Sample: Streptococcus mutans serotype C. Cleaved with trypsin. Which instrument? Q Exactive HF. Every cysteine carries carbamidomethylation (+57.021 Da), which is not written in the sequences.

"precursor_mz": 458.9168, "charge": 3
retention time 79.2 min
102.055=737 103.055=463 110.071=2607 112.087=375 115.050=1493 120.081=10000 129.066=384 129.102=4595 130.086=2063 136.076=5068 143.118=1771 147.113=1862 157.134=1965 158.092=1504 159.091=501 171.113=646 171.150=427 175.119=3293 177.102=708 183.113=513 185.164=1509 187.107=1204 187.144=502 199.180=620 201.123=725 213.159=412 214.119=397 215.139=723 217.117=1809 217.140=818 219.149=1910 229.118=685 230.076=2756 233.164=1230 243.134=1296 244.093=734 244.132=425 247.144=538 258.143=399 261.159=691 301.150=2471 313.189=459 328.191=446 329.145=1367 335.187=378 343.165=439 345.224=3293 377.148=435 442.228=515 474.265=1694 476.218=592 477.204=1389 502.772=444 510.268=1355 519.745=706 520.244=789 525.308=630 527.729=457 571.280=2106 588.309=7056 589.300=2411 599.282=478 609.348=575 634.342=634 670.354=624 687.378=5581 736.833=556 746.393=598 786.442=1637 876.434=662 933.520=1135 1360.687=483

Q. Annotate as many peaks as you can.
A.
120.081  imm(F)
588.309  y_5
687.378  y_6
175.119  y_1
345.224  y_3
230.076  b_3
301.150  a_4
589.300  b_6
571.280  b_6-H2O
219.149  FV-CO internal
143.118  GL-CO internal
474.265  y_4
786.442  y_7
185.164  VI-CO internal
158.092  y_1-NH3
115.050  b_2
329.145  b_4
233.164  IF-CO internal
933.520  y_8
102.055  imm(E)
244.093  NE internal
261.159  IF internal
171.113  GL internal
670.354  b_7-H2O
247.144  FV internal
442.228  b_5
313.189  VVN internal
213.159  VI internal
214.119  VN internal
335.187  y_6-H2O++
112.087  imm(R-NH3)

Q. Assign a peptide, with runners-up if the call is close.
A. {"GGDVIFVVNEGLR": "99%"}

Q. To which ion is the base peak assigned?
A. The peak at m/z 120.081 belongs to imm(F), i.e. the immonium ion of phenylalanine.